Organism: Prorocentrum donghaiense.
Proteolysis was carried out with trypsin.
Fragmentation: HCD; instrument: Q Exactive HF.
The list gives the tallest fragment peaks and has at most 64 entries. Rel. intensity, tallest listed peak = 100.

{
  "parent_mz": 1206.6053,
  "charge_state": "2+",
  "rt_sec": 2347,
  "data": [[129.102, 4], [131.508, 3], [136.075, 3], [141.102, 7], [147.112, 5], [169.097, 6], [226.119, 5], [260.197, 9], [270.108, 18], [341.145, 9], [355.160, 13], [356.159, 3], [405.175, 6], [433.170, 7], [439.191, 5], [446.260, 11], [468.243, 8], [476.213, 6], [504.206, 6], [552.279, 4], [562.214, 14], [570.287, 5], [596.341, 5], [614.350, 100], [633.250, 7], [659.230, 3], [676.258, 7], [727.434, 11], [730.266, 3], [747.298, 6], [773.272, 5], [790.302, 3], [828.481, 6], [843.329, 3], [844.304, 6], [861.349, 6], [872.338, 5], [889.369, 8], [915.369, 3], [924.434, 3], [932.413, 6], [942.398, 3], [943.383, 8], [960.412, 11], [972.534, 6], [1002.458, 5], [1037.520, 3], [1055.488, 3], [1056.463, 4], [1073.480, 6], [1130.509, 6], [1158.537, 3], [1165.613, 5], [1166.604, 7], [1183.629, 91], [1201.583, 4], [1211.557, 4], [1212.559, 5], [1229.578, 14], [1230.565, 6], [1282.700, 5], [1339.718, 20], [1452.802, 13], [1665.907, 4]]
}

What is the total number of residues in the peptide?
Its length is 25 residues.

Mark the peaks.
y1-H2O at 129.102, Y immonium at 136.075, a2 at 141.102, y1 at 147.112, b2 at 169.097, b3 at 226.119, y2 at 260.197, PGD internal at 270.108, b4 at 341.145, PAGE internal at 355.160, PGDY internal at 433.170, y4 at 446.260, PAGEL internal at 468.243, a5 at 476.213, b5 at 504.206, PGDYE internal at 562.214, PNGSTL internal at 570.287, y6-H2O at 596.341, y6 at 614.350, b6 at 633.250, PGDYEN internal at 676.258, y7 at 727.434, b7-NH3 at 730.266, b7 at 747.298, y8 at 828.481, b9-H2O at 843.329, b9-NH3 at 844.304, a10 at 932.413, b10-H2O at 942.398, b10-NH3 at 943.383, b10 at 960.412, y10 at 972.534, b11-NH3 at 1056.463, b11 at 1073.480, b12 at 1130.509, y12-H2O at 1165.613, y12-NH3 at 1166.604, y12 at 1183.629, a13 at 1201.583, b13-H2O at 1211.557, b13-NH3 at 1212.559, b13 at 1229.578, y13 at 1282.700, y14 at 1339.718, y15 at 1452.802, y18 at 1665.907

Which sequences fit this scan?
APGDYENGGVLGVPNGSTLPAGELK
Assignment confidence: high

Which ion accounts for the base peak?
What appears at m/z 614.350 is y6, namely the last 6 residues (PAGELK), charge 1+.

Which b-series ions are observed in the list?
b2, b3, b4, b5, b6, b7, b10, b11, b12 and b13.